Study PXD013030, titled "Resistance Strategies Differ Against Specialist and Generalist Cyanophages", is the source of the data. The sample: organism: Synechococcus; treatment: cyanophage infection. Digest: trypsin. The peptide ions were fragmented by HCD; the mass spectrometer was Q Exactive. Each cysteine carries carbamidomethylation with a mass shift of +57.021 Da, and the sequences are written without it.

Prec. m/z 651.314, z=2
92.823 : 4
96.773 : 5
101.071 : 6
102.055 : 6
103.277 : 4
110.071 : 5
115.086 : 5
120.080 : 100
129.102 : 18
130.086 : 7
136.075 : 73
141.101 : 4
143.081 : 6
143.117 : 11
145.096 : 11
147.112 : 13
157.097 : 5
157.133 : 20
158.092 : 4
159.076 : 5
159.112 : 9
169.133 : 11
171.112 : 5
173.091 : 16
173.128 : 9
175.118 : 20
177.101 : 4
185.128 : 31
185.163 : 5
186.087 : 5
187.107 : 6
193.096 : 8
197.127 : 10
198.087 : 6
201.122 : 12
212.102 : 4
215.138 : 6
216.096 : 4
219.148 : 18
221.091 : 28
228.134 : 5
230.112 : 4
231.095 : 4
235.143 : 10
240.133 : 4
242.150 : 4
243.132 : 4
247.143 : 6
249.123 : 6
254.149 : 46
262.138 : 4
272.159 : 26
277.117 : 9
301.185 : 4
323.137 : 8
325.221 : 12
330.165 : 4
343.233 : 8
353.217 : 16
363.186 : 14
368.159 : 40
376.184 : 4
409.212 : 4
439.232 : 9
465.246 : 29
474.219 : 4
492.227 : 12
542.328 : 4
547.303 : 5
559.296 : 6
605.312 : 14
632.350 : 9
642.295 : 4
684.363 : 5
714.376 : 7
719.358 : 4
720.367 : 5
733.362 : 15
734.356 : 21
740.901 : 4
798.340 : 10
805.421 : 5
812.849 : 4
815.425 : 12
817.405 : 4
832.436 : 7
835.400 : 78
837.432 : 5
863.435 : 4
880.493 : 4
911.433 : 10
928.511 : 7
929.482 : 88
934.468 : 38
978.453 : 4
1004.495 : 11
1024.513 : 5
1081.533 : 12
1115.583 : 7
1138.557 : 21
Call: YGFVTEIETDK (prob. 0.99)
Molecular formula: C59H88N12O21
Matched intensity: 41%
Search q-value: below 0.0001
Measured neutral mass: 1300.613 Da
Stretches of unproven order: none
Identified fragments:
imm. E: 102.055
imm. F: 120.080
y_1-H2O: 129.102
y_1-NH3: 130.086
imm. Y: 136.075
y_1: 147.112
a_2: 193.096
b_2: 221.091
y_2: 262.138
internal VTE: 330.165
y_3: 363.186
b_3: 368.159
y_4-H2O: 474.219
y_4: 492.227
y_5: 605.312
y_6: 734.356
y_7: 835.400
y_8: 934.468
y_9: 1081.533
y_10: 1138.557
Apparently also in the isolation window: IASVPVGEAMLGR, charge 2, m/z 650.36; its peaks: y_1 175.118, b_2 185.128, b_3 272.159, y_5 547.303, y_7 733.362, y_8 832.436, y_9 929.482, y_11 1115.583